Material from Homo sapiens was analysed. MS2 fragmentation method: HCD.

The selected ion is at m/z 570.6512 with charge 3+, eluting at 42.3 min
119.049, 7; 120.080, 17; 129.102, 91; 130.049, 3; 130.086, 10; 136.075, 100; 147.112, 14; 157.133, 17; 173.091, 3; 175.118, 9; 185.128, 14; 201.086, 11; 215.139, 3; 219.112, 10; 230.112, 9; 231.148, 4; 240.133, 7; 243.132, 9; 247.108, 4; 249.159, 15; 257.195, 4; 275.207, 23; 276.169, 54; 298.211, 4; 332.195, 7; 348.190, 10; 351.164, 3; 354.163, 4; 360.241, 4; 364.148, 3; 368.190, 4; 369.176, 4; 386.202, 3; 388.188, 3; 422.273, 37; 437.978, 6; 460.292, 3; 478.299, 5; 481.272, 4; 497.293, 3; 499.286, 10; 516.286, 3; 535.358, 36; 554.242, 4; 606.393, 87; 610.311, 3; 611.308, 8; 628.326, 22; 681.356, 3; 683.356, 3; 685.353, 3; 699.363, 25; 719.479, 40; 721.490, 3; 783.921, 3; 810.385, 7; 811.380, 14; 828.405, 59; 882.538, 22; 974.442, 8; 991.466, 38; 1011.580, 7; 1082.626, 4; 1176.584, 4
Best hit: KQELEAEYLAIFKK
Match confidence: confident, 99%
Other possibilities: -
Mods: none
Chemical formula: C80H128N18O23
Precursor error: -4.8 ppm
Neutral mass: 1708.932 Da
Residues the ladder does not order: K1-E3
Fragment assignments: 120.080 -> b2-H2O 2+; 129.102 -> y1-H2O; 130.086 -> y1-NH3; 136.075 -> immonium Y; 147.112 -> y1; 157.133 -> internal LA-CO; 173.091 -> internal EA-CO; 185.128 -> internal LA; 201.086 -> internal EA; 215.139 -> internal EL-CO; 240.133 -> b2-NH3; 243.132 -> internal EL; 257.195 -> y2-H2O; 275.207 -> y2; 276.169 -> internal FK; 298.211 -> internal LAI; 332.195 -> internal AIF; 348.190 -> internal YLA; 360.241 -> y6 2+; 364.148 -> internal AEY; 368.190 -> b3-H2O; 369.176 -> b3-NH3; 386.202 -> b3; 422.273 -> y3; 460.292 -> internal AIFK; 481.272 -> b4-H2O; 497.293 -> y8-H2O 2+; 499.286 -> b4; 535.358 -> y4; 606.393 -> y5; 610.311 -> b5-H2O; 628.326 -> b5; 681.356 -> b6-H2O; 699.363 -> b6; 719.479 -> y6; 811.380 -> b7-NH3; 828.405 -> b7; 882.538 -> y7; 974.442 -> b8-NH3; 991.466 -> b8; 1011.580 -> y8; 1082.626 -> y9